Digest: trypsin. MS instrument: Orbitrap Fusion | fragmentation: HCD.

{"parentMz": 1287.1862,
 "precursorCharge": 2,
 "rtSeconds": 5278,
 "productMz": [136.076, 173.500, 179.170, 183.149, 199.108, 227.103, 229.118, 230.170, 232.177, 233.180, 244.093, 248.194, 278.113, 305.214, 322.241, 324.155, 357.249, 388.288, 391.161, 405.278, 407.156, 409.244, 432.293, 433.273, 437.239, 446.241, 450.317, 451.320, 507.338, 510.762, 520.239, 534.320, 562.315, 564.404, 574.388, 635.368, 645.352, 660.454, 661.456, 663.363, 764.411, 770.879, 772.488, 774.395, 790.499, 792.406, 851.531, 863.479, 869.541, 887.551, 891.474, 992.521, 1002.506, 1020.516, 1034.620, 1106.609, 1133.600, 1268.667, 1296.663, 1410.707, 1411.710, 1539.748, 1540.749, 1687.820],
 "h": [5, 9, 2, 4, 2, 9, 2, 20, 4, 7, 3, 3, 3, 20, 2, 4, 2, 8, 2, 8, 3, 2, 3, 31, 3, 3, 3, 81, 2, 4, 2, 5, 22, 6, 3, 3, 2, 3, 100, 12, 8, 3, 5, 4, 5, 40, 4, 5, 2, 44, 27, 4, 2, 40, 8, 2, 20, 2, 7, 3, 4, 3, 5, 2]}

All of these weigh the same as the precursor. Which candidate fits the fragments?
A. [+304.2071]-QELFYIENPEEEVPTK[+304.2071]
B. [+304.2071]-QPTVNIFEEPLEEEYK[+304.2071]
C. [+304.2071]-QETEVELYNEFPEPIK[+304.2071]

Best fit: C
Compare the matched b and y ions: 3 for A, 2 for B and 16 for C.

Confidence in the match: confident
Labelled peaks:
imm(Y) 136.08
int PE-CO 199.11
int PE 227.10
int EV 229.12
int NE 244.09
int YN 278.11
intact tag 305.21
int PEP 324.16
int NEF 391.16
a1+ 405.28
int YNE 407.16
b1+ 433.27
int PEPI 437.24
y1+ 451.32
int ELYN 520.24
a2+ 534.32
b2+ 562.32
y2+ 564.40
a3+ 635.37
b3-H2O+ 645.35
y3+ 661.46
b3+ 663.36
a4+ 764.41
y4-H2O+ 772.49
b4-H2O+ 774.40
y4+ 790.50
b4+ 792.41
a5+ 863.48
y5-H2O+ 869.54
y5+ 887.55
b5+ 891.47
a6+ 992.52
b6-H2O+ 1002.51
b6+ 1020.52
y6+ 1034.62
b7+ 1133.60
a8+ 1268.67
b8+ 1296.66
b9+ 1410.71
b9+ M+1 1411.71
b10+ 1539.75
b10+ M+1 1540.75